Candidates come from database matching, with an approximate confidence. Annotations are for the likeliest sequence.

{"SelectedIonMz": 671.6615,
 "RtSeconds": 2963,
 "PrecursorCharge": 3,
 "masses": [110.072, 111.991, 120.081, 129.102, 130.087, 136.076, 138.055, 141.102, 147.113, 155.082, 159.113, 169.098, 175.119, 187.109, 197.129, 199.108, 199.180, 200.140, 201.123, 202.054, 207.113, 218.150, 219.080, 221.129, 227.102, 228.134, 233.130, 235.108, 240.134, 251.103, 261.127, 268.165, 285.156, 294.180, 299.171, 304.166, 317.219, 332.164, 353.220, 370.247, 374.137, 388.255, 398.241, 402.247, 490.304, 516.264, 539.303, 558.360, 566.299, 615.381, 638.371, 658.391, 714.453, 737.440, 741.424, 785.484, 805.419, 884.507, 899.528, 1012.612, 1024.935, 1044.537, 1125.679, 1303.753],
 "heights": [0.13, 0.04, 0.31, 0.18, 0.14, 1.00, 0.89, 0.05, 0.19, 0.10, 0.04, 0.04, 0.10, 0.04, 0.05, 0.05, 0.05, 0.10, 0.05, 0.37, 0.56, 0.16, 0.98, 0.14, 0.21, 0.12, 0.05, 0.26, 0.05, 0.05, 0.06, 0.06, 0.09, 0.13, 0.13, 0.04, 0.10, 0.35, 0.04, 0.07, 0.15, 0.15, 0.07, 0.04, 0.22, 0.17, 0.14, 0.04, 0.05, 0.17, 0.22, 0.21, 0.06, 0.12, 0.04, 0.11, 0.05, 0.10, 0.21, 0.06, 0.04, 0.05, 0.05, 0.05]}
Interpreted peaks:
| m/z | ion |
|---|---|
| 110.072 | immonium H |
| 120.081 | immonium F |
| 136.076 | immonium Y |
| 175.119 | y1 |
| 207.113 | a2 |
| 235.108 | b2 |
| 402.247 | y3 |
| 539.303 | y4 |
| 638.371 | y5 |
| 737.440 | y6 |
| 884.507 | y7 |
| 1044.537 | y8 |
Possible sequences: {"AYASVTFDNC[+57.0215]FVVHNIR": "near certain"}
Intensity explained: 30% | Bond coverage: 8 of 16 | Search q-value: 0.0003 | Precursor neutral mass: 2011.963 Da
Probably co-isolated: AM[+15.9949]LLNAVGGIAVAK, 2+, precursor 672.39. Ions: y1 147.113, y2 218.150, b2 219.080, y3 317.219, b3 332.164, y4 388.255, y6 558.360, y7 615.381, y8 714.453, y9 785.484, y10 899.528, y11 1012.612

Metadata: Enzyme used for proteolysis: trypsin. The peptides were measured on Q Exactive.